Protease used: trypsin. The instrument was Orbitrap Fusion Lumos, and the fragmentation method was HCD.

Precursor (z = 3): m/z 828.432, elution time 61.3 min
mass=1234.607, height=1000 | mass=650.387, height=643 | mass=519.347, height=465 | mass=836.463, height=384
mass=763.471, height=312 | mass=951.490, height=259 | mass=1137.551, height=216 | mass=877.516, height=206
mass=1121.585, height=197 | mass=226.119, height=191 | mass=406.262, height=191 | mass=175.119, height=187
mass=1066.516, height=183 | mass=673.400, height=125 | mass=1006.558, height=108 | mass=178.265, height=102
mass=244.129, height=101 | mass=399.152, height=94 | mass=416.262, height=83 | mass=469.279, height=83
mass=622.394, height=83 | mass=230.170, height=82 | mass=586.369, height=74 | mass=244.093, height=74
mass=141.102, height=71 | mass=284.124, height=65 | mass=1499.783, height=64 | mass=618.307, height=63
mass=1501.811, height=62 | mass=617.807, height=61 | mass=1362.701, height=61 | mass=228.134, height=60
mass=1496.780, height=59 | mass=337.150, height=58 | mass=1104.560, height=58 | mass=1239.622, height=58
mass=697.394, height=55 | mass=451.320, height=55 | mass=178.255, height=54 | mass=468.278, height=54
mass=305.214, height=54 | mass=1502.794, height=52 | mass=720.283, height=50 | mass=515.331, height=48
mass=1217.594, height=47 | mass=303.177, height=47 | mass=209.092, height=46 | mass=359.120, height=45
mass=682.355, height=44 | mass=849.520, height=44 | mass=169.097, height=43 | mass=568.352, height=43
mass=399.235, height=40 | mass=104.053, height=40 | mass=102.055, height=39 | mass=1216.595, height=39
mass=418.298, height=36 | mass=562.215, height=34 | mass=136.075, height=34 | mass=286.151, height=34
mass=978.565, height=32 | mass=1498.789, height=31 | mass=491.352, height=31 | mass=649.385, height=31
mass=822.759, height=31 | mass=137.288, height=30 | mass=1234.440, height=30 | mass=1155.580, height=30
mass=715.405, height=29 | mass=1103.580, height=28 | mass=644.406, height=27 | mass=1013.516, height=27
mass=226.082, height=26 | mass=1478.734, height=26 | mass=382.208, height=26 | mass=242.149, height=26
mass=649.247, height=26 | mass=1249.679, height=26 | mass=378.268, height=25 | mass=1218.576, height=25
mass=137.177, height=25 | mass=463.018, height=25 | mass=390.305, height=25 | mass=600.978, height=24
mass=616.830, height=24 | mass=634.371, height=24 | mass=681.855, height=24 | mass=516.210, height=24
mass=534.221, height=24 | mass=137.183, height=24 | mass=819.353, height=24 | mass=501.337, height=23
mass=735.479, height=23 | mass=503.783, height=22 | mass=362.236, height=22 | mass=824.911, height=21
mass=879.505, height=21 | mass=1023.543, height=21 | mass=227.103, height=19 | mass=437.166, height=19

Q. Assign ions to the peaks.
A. 175.119 [y1 +R] | 303.177 [y2 +Q] | 416.262 [y3 +L] | 515.331 [y4 +V] | 586.369 [y5 +A] | 673.400 [y6 +S] | 836.463 [y7 +Y] | 951.490 [y8 +D] | 1066.516 [y9 +D] | 1137.551 [y10 +A] | 1234.607 [y11 +P] | 617.807 [y11++] | 1249.679 [b8] | 286.151 [y2-NH3] | 399.235 [y3-NH3] | 1216.595 [y11-H2O] | 616.830 [b8-NH3++] | 822.759 [precursor-NH3+++] | 284.124 [internal-PAD] | 359.120 [internal-NED] | 399.152 [internal-PADD] | 437.166 [internal-DYSA] | 562.215 [internal-PADDY] | 649.247 [internal-PADDYS] | 102.055 [immonium E] | 104.053 [immonium M] | 136.075 [immonium Y] | 305.214 [cleaved tag] | 618.307 [y11++ iso1] | 1217.594 [y11-H2O iso1]

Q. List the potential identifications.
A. TLMLNEDK[TMTpro]PADDYSAVLQR (99%)